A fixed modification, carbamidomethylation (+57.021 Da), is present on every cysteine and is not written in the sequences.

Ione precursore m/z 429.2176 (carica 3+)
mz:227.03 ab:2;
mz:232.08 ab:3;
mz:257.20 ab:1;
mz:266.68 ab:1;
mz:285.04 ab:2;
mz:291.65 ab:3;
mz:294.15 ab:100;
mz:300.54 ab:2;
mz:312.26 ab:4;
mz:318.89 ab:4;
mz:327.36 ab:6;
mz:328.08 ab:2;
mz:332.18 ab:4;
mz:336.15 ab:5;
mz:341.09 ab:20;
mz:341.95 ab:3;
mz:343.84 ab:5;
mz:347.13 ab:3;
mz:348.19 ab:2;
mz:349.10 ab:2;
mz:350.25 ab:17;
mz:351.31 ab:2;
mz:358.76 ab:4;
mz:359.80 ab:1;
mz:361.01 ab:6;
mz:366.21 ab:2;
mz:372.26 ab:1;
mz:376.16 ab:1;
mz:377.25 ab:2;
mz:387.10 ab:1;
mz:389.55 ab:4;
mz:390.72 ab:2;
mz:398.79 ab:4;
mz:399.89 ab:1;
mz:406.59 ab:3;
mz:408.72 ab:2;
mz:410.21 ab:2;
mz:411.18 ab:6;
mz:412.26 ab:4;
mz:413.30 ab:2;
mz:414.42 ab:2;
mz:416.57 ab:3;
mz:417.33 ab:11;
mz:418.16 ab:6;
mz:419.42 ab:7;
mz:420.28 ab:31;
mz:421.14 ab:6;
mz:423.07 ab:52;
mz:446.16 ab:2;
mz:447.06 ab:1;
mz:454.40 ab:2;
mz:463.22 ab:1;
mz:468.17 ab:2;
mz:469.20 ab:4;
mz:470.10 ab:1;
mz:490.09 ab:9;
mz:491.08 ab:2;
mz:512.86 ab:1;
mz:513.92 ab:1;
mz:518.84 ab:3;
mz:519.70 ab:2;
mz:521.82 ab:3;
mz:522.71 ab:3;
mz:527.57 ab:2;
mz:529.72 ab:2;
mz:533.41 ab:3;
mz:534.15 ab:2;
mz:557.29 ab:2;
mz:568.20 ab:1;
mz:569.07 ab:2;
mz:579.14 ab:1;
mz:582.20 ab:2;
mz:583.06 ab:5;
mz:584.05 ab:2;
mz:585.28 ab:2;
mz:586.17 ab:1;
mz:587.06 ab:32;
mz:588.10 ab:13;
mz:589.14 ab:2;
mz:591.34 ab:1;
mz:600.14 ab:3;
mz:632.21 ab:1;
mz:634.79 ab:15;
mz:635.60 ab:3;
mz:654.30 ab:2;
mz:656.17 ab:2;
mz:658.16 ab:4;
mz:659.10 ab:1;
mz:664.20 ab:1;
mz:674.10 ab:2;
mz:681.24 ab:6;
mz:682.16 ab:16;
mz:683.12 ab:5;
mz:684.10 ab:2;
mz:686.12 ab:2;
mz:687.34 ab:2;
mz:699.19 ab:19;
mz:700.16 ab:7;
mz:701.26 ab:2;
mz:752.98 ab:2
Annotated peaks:
- y2, 232.08
- y3, 361.01
- y4, 490.09
- y5, 587.06
- y5++, 294.15
- y6, 686.12
- b5, 600.14
- b6, 699.19
- b6++, 350.25
- b6-NH3, 682.16
- b6-H2O++, 341.09
- precursor-H2O+++, 423.07
- y4 iso1, 491.08
- y5 iso1, 588.10
- b6-NH3 iso1, 683.12
- b6 iso1, 700.16
Call: QDKIDVPEEGR
How sure: 0.99
Alternative assignments: none close
Modified residues: none | Monoisotopic mass: 1284.6310 Da | Precursor mass error: -0.0 ppm | Matched intensity: 54% | Bond coverage: 5 of 10 | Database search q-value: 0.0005 | Organism: Ceratopteris richardii | Measured neutral mass: 1284.631 Da | Residues the ladder does not order: Q1-D5, G10-R11

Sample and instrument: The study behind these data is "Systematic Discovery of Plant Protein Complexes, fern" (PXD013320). Source organism: Ceratopteris richardii. The sample: run type: fraction series; material: frond extract; extract: native extract, size exclusion chromatography. Digestion: trypsin. The instrument used was Orbitrap Fusion. Fragments were measured at unit resolution, so match them within 0.5 m/z.